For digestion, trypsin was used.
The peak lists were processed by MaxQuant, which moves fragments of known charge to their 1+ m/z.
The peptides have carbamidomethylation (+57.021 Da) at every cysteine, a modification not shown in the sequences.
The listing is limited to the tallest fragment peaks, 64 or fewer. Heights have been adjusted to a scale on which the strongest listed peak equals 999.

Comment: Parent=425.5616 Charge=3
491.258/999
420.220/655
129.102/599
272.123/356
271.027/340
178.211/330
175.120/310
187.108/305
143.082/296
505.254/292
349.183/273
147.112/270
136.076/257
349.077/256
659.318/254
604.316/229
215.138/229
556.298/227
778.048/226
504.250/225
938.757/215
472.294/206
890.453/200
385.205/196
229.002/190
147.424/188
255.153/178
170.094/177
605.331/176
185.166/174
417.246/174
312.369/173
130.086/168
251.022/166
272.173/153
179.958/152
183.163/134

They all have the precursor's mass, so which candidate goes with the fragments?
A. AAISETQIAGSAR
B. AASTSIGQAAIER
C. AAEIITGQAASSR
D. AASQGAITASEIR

C, peptide AAEIITGQAASSR. The b and y ion matches total 2 for A, 3 for B, 7 for C and 3 for D.

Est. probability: 99%
Ions assigned:
* 175.120 = y1
* 349.183 = y3
* 420.220 = y4
* 491.258 = y5
* 143.082 = b2
* 272.123 = b3
* 385.205 = b4
* 659.318 = y7-NH3